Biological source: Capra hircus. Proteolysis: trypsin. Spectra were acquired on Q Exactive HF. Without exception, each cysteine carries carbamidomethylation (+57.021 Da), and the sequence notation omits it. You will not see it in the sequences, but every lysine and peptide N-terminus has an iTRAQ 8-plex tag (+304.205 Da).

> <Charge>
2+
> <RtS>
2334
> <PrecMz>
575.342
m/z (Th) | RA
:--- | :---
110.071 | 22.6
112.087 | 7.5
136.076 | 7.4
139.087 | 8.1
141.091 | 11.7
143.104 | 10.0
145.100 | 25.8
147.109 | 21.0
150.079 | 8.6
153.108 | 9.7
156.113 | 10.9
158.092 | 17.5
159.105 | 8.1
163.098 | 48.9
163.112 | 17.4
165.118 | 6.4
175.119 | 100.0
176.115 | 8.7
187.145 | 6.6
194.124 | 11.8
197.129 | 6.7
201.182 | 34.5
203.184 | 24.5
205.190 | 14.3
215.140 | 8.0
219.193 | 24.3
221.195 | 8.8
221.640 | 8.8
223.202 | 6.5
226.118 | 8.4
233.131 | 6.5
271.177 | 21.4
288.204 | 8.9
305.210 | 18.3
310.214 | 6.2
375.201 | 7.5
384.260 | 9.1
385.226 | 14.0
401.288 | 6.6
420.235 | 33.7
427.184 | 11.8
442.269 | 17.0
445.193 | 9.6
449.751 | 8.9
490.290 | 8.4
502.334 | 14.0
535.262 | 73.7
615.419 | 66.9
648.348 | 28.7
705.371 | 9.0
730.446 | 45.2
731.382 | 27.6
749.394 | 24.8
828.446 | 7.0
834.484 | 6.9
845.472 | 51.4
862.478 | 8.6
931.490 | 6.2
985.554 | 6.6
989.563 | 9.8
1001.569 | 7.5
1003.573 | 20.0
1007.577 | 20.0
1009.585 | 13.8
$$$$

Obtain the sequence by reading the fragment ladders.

The precursor's neutral mass is 1148.669 Da, given m/z 575.342 and charge 2+.

Take water plus a proton (19.018) as the start and read the y series from the C-terminus:
y1 175.119: +156.101 = R
y2 288.204: +113.085 = L/I
y3 401.288: +113.084 = L/I
y4 502.334: +101.046 = T
y5 615.419: +113.085 = L/I
y6 730.446: +115.027 = D
What is left from the last y ion to MH+: 419.23 = D with the terminal +304.21

b ladder (N-terminus first), start = proton (1.007):
b1 420.235: +419.228 = D with the terminal +304.21
b2 535.262: +115.027 = D
b3 648.348: +113.086 = L/I
b4 749.394: +101.046 = T
b5 862.478: +113.084 = L/I
Step from the last b ion to MH+ less water: 269.19 = possibly L/I + R

Peptide match DDITLLR; calc. mass 1148.671 Da. Telling L from I takes more than these masses.

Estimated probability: 99%
Assignments:
| m/z | ion |
|---|---|
| 175.119 | y1 |
| 535.262 | b2 |
| 615.419 | y5 |
| 730.446 | y6 |
| 420.235 | b1 |
| 648.348 | b3 |
| 731.382 | b4-H2O |
| 749.394 | b4 |
| 271.177 | y2-NH3 |
| 305.210 | cleaved tag |
| 158.092 | y1-NH3 |
| 502.334 | y4 |
| 384.260 | y3-NH3 |
| 288.204 | y2 |
| 862.478 | b5 |
| 215.140 | IT internal |
| 112.087 | immonium R-NH3 |
| 834.484 | a5 |
| 197.129 | IT-H2O internal |
| 187.145 | IT-CO internal |
| 401.288 | y3 |